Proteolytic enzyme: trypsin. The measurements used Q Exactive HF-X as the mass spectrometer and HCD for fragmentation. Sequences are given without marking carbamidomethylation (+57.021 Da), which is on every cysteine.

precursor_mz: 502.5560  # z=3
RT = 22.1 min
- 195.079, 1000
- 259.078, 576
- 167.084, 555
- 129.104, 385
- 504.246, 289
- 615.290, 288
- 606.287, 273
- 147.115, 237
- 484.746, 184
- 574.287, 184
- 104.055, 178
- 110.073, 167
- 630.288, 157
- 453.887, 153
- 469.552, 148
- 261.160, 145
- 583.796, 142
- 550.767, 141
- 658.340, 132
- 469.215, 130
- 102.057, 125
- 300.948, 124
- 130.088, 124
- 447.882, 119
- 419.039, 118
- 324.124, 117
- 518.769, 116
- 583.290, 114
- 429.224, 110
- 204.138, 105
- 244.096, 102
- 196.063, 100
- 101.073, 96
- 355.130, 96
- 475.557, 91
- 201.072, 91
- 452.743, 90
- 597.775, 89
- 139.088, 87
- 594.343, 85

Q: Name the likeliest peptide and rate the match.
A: EM(ox)EDQAQHM(ox)LNK
P(correct): 99%
Other contenders: n/a

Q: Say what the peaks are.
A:
147.115 → y1
261.160 → y2
658.340 → y5
429.224 → y7(2+)
550.767 → y9(2+)
615.290 → y10(2+)
129.104 → y1-H2O
130.088 → y1-NH3
594.343 → y5-CH4SO
484.746 → y8-NH3(2+)
518.769 → y9-CH4SO(2+)
583.290 → y10-CH4SO(2+)
606.287 → y10-H2O(2+)
259.078 → b2-H2O
102.057 → a1
101.073 → Imm-Q
104.055 → Imm-M
110.073 → Imm-H
583.796 → y10-CH4SO(2+) M+1

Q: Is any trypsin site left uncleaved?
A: No.